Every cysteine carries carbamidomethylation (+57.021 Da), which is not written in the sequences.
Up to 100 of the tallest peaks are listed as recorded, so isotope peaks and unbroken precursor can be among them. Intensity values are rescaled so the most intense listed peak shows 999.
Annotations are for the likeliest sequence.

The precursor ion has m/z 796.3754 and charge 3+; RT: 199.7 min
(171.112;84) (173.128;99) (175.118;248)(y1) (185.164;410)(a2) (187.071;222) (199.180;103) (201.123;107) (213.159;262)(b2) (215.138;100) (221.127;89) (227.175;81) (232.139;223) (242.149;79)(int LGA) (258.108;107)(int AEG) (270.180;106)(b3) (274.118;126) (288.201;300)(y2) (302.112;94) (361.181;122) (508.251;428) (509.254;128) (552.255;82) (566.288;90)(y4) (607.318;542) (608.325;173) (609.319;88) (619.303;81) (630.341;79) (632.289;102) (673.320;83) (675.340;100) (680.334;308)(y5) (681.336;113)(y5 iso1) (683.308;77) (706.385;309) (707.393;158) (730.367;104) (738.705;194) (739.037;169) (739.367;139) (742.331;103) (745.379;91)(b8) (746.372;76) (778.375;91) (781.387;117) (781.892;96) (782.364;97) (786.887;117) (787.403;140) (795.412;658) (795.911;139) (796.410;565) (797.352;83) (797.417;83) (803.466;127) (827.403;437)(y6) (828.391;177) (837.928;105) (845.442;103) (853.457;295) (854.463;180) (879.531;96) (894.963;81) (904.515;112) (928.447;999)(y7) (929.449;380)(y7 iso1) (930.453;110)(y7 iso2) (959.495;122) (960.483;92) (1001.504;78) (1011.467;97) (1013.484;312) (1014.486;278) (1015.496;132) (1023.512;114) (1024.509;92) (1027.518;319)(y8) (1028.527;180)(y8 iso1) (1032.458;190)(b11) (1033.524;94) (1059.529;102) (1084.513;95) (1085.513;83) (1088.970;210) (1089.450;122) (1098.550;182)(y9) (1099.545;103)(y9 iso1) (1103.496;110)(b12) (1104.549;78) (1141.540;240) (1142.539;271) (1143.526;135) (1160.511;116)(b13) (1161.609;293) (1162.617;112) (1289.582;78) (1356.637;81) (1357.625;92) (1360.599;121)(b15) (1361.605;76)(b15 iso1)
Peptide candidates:
1. VLGAAEGFDGDAGEAVTFNYDLR, probability 99%
Chemical formula: C105H155N27O37
Calculated monoisotopic mass: 2386.1077 Da
Intensity explained: 32%
Bond coverage: 14 of 22
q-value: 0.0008
Observed mass: 2386.104 Da
Cleavage: one end was not made by the enzyme

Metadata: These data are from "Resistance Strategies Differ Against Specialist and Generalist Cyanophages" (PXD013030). Experimental condition: organism: Synechococcus; treatment: cyanophage infection. Digested with trypsin. The instrument was Q Exactive, and the fragmentation method was HCD.